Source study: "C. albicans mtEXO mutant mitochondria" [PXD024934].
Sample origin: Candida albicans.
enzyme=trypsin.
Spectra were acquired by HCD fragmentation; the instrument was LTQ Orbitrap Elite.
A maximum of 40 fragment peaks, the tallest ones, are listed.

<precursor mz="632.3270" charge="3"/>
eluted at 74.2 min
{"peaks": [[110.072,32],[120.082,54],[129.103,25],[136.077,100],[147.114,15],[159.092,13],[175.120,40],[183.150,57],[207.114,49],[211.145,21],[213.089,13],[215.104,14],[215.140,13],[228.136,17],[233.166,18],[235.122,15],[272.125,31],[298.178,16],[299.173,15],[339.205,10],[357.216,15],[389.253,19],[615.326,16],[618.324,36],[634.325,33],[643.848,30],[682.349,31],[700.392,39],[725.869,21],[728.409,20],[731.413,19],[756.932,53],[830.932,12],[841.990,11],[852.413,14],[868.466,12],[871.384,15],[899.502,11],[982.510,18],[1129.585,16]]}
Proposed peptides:
  AYPISPHFNHLGGDLTR, probability 99%
Chemical formula: C86H127N25O24 | Cleavages seen: 10 of 16 | From protein: DNA-directed RNA polymerase (RPO41, A0A1D8PCA4) | Position in protein: 786-802 | Organism: Candida albicans | Neutral mass: 1893.959 Da | Order taken from the database: A1-Y2, P3-I4, P6-H7, G12-D14, L15-T16
What each peak is: 110.072 = H immonium, 120.082 = F immonium, 136.077 = Y immonium, 175.120 = y1, 183.150 = internal PI-CO, 207.114 = a2, 211.145 = internal PI, 215.140 = internal LT, 228.136 = internal LGG, 235.122 = internal PH, 298.178 = internal PIS, 389.253 = y3, 618.324 = y6, 682.349 = y12++, 725.869 = y13++, 731.413 = y7, 830.932 = y15++, 852.413 = b16-NH3++, 868.466 = y8, 982.510 = y9, 1129.585 = y10